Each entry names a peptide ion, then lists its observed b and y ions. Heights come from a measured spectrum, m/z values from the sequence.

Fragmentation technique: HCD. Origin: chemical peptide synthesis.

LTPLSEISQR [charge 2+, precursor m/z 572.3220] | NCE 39
719.368 100 (y6)
832.452 43 (y7)
929.505 39 (y8)
503.294 22 (y4)
632.336 13 (y5)
175.119 12 (y1)
390.210 10 (y3)
215.139 7 (b2)
465.256 6 (y8^2)
303.178 3 (y2)
512.308 2 (b5)

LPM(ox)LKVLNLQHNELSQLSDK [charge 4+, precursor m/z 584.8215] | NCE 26
741.732 100 (y19^3)
709.381 36 (y18^3)
516.285 33 (b13^3)
677.346 23 (y6)
790.430 16 (y7)
763.384 13 (y13^2)
473.271 9 (b12^3)
553.980 9 (b14^3)
819.926 9 (y14^2)
349.172 8 (y3)
462.256 8 (y4)
773.924 8 (b13^2)
919.473 8 (y8)
706.362 7 (y12^2)
211.144 6 (b2)
585.791 6 (y10^2)
590.314 6 (y5)
652.381 6 (b11^2)
147.113 4 (y1)
406.259 4 (b7^2)
582.991 4 (b15^3)
830.466 4 (b14^2)
938.011 4 (b16^2)
262.140 3 (y2)
349.717 3 (b6^2)
471.264 3 (b4)
660.369 3 (y17^3)
869.460 3 (y15^2)
1033.516 2 (y9)
546.953 1 (y14^3)
622.674 1 (y16^3)
730.724 1 (b19^3)
873.982 1 (b15^2)
1170.575 1 (y10)

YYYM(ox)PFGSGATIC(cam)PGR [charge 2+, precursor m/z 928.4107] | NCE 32
1219.589 100 (y12)
327.134 36 (b2)
975.468 25 (y10)
490.197 21 (b3)
329.193 12 (y3)
489.224 12 (y4)
831.414 11 (y8)
918.446 10 (y9)
610.298 9 (y12^2)
1122.536 9 (y11)
703.356 6 (y6)
637.233 5 (b4)
1366.624 4 (y13)
175.119 3 (y1)
602.308 3 (y5)
774.393 3 (y7)
683.816 2 (y13^2)
1529.688 1 (y14)